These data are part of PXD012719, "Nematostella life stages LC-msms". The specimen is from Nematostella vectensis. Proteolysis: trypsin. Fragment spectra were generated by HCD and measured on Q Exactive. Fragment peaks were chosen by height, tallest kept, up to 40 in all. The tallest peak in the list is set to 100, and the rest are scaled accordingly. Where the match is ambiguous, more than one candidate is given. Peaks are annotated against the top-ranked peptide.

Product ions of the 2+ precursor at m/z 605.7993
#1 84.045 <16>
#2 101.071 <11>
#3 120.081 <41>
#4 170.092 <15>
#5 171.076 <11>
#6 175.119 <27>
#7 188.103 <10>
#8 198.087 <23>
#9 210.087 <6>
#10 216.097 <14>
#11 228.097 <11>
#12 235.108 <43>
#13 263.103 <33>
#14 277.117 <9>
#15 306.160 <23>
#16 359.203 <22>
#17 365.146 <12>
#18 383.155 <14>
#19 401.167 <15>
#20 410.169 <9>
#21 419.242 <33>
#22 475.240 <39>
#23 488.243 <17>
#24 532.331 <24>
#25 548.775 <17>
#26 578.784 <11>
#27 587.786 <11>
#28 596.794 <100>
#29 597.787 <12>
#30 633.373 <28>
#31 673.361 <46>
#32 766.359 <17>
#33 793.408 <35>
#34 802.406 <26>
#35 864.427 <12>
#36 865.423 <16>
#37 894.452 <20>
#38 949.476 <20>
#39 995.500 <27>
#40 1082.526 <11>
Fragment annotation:
mz,ion
596.794,precursor-H2O++
793.408,y6+
419.242,y3+
633.373,y5+
175.119,y1+
995.500,y8+
532.331,y4+
306.160,y2+
198.087,b2-H2O+
894.452,y7+
84.045,imm(Q-NH3)
401.167,b4-NH3+
216.097,b2+
101.071,a1+
1082.526,y9+
188.103,a2+
Likeliest peptide: QSTTC[Carbamidomethyl]TIIMR
Probability correct: 99%
Probably mixed in: DFFEGKEPSR (2+, m/z 606.29): b2+ 263.103, y3+ 359.203, b3+ 410.169, y4+ 488.243, y6+ 673.361, y7+ 802.406, y8+ 949.476